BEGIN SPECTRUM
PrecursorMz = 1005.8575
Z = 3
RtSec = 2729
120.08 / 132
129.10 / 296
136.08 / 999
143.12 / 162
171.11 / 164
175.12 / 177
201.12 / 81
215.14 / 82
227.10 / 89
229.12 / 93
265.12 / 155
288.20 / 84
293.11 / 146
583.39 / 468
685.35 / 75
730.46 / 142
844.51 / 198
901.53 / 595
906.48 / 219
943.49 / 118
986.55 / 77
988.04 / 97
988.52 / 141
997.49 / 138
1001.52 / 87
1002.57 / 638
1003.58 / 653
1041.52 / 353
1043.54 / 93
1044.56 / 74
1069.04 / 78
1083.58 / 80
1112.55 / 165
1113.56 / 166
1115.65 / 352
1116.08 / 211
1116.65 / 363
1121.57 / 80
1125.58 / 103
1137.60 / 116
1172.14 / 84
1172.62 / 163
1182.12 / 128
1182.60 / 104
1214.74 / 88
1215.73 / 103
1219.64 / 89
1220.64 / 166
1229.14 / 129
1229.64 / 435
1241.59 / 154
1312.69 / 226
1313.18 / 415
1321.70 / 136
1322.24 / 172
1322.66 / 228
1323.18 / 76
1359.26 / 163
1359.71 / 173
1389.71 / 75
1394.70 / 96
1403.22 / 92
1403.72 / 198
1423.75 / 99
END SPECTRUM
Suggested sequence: GIEPEKLLYVEIFDKEAPTTAWYFR
Probability correct: 0.90
Elemental formula: C144H211N31O40
Calculated mass: 3014.5430 Da
Precursor mass error: +2.6 ppm
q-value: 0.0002
From protein: UPF0288 protein MMP0154 (MMP0154, Q6M0W4)
Position in protein: 364-388
Precursor neutral mass: 3014.551 Da
Peak labels: Imm-F = 120.08; Imm-Y = 136.08; a2 = 143.12; b2 = 171.11; y1 = 175.12; y11++ = 685.35; y8 = 1041.52; y9 = 1112.55; y9 isotope = 1113.56; y18-H2O++ = 1116.08; b20++ = 1137.60; y19-H2O++ = 1172.62; y10 = 1241.59
Probable co-eluting peptide: YESSIDGLVRVPAKDQLELDIDPSYVITGNFPVVIR, charge 4, m/z 1005.29; its peaks: y2 = 288.20; b2 = 293.11; y5 = 583.39; y6 = 730.46; y8 = 901.53; y9 = 1002.57; b11 = 1219.64

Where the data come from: Organisms in this study: Nitratidesulfovibrio vulgaris str. Hildenborough and Methanococcus maripaludis S2. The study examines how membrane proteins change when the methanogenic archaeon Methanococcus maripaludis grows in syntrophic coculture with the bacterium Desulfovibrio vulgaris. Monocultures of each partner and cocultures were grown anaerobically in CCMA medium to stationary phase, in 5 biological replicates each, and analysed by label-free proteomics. The sample: treatment: monoculture; material: whole cells; medium: CCMA medium, anaerobic, 37 °C; time: stationary phase. Protease: trypsin. Tandem mass spectra were obtained on Orbitrap Exploris 480 by means of HCD fragmentation.